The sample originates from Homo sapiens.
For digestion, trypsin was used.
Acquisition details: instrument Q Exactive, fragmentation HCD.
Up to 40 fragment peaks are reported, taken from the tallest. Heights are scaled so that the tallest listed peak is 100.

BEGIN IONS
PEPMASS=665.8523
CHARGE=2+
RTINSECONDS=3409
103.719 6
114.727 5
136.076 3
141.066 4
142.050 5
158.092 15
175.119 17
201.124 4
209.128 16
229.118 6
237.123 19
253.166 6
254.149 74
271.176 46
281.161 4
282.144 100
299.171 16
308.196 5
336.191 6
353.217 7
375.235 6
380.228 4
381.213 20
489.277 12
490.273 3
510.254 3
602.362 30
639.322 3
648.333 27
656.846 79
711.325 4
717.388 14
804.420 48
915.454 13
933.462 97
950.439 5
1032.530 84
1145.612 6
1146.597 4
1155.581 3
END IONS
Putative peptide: [Carbamidomethyl]-QLVESDINSLR (0.30) or another sequence or form (0.70)
Precursor neutral mass: 1329.690 Da
Peak assignments:
| m/z | ion |
|---|---|
| 158.09 | a(1) |
| 175.12 | y(1) |
| 201.12 | internal SL |
| 229.12 | internal VE |
| 271.18 | a(2) |
| 281.16 | b(2)-H2O |
| 282.14 | b(2)-NH3 |
| 299.17 | b(2) |
| 375.24 | y(3) |
| 380.23 | b(3)-H2O |
| 381.21 | b(3)-NH3 |
| 489.28 | y(4) |
| 510.25 | b(4)-NH3 |
| 602.36 | y(5) |
| 656.85 | p-H2O²⁺ |
| 711.33 | b(6)-H2O |
| 717.39 | y(6) |
| 804.42 | y(7) |
| 915.45 | y(8)-H2O |
| 933.46 | y(8) |
| 1032.53 | y(9) |
| 1145.61 | y(10) |